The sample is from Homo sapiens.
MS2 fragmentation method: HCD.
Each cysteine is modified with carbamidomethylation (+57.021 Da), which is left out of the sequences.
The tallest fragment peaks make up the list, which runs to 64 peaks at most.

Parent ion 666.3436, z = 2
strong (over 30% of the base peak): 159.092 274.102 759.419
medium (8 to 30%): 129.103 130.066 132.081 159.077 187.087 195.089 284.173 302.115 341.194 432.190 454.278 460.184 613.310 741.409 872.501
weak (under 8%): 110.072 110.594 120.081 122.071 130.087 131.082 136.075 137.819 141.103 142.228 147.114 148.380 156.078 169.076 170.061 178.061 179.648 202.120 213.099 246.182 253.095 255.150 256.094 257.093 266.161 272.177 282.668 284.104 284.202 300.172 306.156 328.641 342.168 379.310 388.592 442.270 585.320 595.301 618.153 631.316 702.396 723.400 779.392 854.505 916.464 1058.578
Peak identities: 147.114 is y1 +K, 284.173 is y2 +H, 341.194 is y3 +G, 454.278 is y4 +L, 702.396 is y6 +TF, 759.419 is y7 +G, 872.501 is y8 +I, 1058.578 is y9 +W, 159.077 is b2 +TG, 274.102 is b3 +D, 460.184 is b4 +W, 129.103 is y1-H2O, 130.087 is y1-NH3, 266.161 is y2-H2O, 741.409 is y7-H2O, 256.094 is b3-H2O, 131.082 is a2, 432.190 is a4, 195.089 is int. GH, 272.177 is int. WI-CO, 300.172 is int. WI, 302.115 is int. DW, 110.072 is imm(H), 120.081 is imm(F), 159.092 is imm(W)
Top candidate: TGDWIGTFLGHK (very high)
Modifications: none; Intensity explained: 73%; Backbone bonds with an ion: 9 of 11